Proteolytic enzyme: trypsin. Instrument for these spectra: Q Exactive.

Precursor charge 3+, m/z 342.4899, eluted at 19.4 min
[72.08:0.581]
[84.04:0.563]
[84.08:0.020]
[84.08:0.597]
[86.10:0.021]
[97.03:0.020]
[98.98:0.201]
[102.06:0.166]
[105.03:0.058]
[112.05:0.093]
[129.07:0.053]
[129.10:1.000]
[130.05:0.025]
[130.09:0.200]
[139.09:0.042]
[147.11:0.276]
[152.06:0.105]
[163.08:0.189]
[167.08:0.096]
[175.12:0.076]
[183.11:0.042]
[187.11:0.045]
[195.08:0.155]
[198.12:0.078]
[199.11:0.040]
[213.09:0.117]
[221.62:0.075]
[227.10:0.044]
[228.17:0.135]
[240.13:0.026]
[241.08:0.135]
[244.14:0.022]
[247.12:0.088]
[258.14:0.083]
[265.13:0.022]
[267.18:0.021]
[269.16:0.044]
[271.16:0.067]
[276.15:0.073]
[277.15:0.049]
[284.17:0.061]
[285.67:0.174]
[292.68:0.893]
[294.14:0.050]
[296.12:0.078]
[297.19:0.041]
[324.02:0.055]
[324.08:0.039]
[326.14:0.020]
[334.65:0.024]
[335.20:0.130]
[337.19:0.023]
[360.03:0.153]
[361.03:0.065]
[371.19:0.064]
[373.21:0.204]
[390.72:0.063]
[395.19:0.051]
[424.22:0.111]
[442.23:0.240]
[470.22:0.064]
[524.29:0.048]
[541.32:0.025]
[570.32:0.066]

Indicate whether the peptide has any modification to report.
Yes, the following: phosphorylation on S5.

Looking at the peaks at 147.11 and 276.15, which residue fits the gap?
The residue matching the gap of 129.04 is glutamate (E), residue mass 129.04.

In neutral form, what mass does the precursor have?
Neutral mass = 3 × (m/z − 1.00728) = 1024.448 Da.

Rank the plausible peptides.
EEVKS[+79.9663]PEK
ID confidence: firm

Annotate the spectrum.
72.08 (immonium V), 84.04 (immonium E-H2O), 84.08 (immonium K-NH3), 102.06 (a1), 129.10 (y1-H2O), 130.09 (y1-NH3), 147.11 (y1), 187.11 (y3++), 221.62 (y4-H3PO4++), 241.08 (b2-H2O), 258.14 (y2-H2O), 276.15 (y2), 285.67 (y5-H3PO4++), 326.14 (y5-NH3++), 334.65 (y5++), 335.20 (y6-H3PO4++), 373.21 (y3), 442.23 (y4-H3PO4), 570.32 (y5-H3PO4)

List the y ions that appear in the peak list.
y1, y2, y3 and y5.